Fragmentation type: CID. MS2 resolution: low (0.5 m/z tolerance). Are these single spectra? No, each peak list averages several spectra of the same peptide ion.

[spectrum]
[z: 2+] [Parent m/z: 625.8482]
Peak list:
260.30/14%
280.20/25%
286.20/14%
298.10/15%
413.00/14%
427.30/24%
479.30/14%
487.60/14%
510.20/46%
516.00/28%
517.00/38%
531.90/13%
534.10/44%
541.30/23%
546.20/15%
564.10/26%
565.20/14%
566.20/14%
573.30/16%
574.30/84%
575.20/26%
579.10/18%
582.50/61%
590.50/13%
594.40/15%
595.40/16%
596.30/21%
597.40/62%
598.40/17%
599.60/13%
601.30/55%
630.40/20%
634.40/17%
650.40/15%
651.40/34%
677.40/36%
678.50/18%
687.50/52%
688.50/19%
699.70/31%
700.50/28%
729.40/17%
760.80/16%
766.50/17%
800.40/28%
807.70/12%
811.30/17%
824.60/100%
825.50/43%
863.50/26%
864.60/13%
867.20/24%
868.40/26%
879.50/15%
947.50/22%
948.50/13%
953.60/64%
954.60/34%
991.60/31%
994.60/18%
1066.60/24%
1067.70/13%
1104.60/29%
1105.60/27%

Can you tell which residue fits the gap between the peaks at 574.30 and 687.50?
The interval measures 113.20 and matches leucine or isoleucine (L/I), residue mass 113.08.

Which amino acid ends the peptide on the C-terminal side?
Lysine (K).

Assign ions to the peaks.
y2 +LK at 260.30 | y4 +WQ at 574.30 | y5 +L at 687.50 | y6 +H at 824.60 | y6^2 at 413.00 | y7 +E at 953.60 | y8 +L at 1066.60 | y8^2 at 534.10 | y9^2 +P at 582.50 | b3 +SPL at 298.10 | b4 +E at 427.30 | b6 +HL at 677.40 | b7 +W at 863.50 | b8 +Q at 991.60 | b9 +L at 1104.60 | b3-H2O at 280.20 | y4 13C at 575.20 | b6 13C at 678.50 | y5 13C at 688.50 | y6 13C at 825.50 | b7 13C at 864.60 | y7 13C at 954.60 | y8 13C at 1067.70

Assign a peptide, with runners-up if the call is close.
SPLEHLWQLK
Probability: 99%

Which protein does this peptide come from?
tRNA U34 carboxymethyltransferase (cmoB, P76291), residues 204 to 213.

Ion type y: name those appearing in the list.
y2, y4, y5, y6, y7, y8 and y9.

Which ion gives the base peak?
Peak at m/z 824.60, assigned y6: the last 6 residues (HLWQLK), charge 1+.

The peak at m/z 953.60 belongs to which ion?
Peak m/z 953.60 -> y7: the last 7 residues (EHLWQLK), charge 1+.